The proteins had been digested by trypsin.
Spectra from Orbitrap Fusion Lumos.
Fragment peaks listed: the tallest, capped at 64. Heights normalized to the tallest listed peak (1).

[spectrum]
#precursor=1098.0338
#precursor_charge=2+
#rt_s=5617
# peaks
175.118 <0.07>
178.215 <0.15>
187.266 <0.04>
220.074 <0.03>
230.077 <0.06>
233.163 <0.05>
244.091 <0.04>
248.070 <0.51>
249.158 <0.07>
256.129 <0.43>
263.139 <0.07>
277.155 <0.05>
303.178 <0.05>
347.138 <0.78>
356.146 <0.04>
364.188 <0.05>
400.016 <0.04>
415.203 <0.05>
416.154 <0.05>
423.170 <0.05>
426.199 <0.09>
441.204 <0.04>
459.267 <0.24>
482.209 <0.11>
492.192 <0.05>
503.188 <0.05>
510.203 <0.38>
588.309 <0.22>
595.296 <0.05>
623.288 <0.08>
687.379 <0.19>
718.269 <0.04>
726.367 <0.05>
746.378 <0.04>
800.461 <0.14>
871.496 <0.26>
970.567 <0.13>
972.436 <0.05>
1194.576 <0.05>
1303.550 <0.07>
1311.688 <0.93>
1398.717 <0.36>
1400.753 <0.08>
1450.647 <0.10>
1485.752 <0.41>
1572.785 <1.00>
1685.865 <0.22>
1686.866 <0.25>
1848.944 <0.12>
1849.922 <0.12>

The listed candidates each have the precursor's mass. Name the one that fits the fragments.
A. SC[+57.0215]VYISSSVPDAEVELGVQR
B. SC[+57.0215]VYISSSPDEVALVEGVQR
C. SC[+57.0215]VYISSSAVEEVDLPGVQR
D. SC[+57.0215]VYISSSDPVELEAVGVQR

B, which is SC[+57.0215]VYISSSPDEVALVEGVQR. Count of matched b and y ions: 14 for A, 18 for B, 13 for C and 14 for D.

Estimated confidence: 0.99
Interpreted peaks: 175.12 [y1], 303.18 [y2], 459.27 [y4], 588.31 [y5], 687.38 [y6], 800.46 [y7], 871.50 [y8], 970.57 [y9], 1311.69 [y12], 1398.72 [y13], 1485.75 [y14], 1572.79 [y15], 1685.87 [y16], 1848.94 [y17], 248.07 [b2], 347.14 [b3], 510.20 [b4], 623.29 [b5], 492.19 [b4-H2O], 220.07 [a2], 482.21 [a4], 249.16 [internal YI-CO], 263.14 [internal VY], 277.16 [internal YI], 364.19 [internal YIS], 423.17 [internal C[+57.0215]VY], 1686.87 [y16 13C]